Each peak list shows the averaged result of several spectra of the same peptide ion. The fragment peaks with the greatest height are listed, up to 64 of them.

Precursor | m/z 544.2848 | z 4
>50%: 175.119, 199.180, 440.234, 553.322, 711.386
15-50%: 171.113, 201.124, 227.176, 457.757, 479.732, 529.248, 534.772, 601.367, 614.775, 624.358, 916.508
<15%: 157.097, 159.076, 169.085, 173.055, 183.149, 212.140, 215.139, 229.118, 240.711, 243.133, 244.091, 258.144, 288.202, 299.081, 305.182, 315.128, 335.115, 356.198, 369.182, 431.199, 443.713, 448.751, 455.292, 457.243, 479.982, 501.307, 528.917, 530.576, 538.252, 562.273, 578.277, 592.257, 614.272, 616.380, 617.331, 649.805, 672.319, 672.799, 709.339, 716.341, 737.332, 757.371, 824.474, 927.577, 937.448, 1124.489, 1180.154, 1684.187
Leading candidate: LLC[Carbamidomethyl]LNHTFTSYISALGAHR, probability 90%
Mods: carbamidomethylation on C3
Molecular formula: C97H152N28O27S
Calculated monoisotopic mass: 2173.1102 Da
Share of listed intensity explained: 48%
From protein: Inner membrane protein YccS (yccS, P75870)
Residues: 609-627
Residues the ladder does not order: C3-Y11, G16-H18
Ion assignments: 159.076 -> internal SA; 171.113 -> internal LG; 175.119 -> y1; 199.180 -> a2; 201.124 -> internal IS; 227.176 -> b2; 356.198 -> y7²⁺; 440.234 -> y4; 553.322 -> y5; 624.358 -> y6; 711.386 -> y7; 824.474 -> y8

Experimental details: The sample comes from Escherichia coli. Fragmentation method: HCD.